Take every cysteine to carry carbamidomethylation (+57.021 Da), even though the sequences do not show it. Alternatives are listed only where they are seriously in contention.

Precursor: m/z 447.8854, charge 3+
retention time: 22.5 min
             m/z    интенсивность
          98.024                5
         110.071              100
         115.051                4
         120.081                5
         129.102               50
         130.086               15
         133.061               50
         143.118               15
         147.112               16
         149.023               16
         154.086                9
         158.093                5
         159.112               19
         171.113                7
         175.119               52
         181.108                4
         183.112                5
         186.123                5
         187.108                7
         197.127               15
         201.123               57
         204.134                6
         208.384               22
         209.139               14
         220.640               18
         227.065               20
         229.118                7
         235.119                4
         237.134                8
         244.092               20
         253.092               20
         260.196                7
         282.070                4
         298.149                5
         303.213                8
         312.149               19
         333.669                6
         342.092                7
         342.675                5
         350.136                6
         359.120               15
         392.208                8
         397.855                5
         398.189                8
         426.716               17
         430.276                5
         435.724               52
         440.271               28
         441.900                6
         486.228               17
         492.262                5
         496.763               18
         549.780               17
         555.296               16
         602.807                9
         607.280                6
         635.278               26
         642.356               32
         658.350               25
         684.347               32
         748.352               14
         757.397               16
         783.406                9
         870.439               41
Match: DQDISVEDHKR
Conf.: 0.99
Mods: none | Elemental formula: C54H88N18O22 | Precursor mass error: +1.7 ppm | Intensity explained: 54% | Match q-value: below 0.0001 | Stretches of unproven order: D1-Q2
Assigned peaks:
175.119,y1
303.213,y2
440.271,y3
220.640,y3 2+
555.296,y4
684.347,y5
342.675,y5 2+
783.406,y6
392.208,y6 2+
870.439,y7
435.724,y7 2+
492.262,y8 2+
549.780,y9 2+
244.092,b2
359.120,b3
158.093,y1-NH3
333.669,y5-H2O 2+
426.716,y7-H2O 2+
227.065,b2-NH3
342.092,b3-NH3
159.112,int SV-CO
183.112,int IS-H2O
187.108,int SV
201.123,int IS
229.118,int DI
253.092,int DH
110.071,Imm-H

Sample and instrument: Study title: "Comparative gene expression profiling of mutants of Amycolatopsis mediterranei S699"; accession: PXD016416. The sample was taken from Amycolatopsis mediterranei S699. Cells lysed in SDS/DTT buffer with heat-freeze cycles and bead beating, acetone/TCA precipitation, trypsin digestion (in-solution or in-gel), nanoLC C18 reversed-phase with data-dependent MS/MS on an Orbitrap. Recorded for this sample: material: cells. The protein sample was treated with trypsin for digestion. The mass spectrometer was Q Exactive.